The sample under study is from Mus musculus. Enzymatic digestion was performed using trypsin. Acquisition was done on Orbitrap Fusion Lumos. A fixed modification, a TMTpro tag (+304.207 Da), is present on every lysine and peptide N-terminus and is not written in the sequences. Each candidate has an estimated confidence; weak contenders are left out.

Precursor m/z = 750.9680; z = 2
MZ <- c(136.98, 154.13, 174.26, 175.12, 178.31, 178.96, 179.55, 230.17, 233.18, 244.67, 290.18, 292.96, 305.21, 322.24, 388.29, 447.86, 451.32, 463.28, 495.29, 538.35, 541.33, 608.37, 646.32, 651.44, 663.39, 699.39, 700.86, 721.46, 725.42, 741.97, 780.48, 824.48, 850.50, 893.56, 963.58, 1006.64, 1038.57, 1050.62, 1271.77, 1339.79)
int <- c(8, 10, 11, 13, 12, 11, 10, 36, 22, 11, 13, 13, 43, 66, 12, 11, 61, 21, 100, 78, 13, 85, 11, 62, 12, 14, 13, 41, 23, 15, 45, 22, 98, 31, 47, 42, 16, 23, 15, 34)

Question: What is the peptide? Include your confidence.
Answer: W[+3.9949]LLELSK
Probability correct: 0.90

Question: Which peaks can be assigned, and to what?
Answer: cleaved tag at 305.21, y1 at 451.32, b1 at 495.29, y2 at 538.35, b2 at 608.37, y3 at 651.44, b3 at 721.46, precursor-H2O^2 at 741.97, y4 at 780.48, b4 at 850.50, y5 at 893.56, b5 at 963.58, y6 at 1006.64, b6 at 1050.62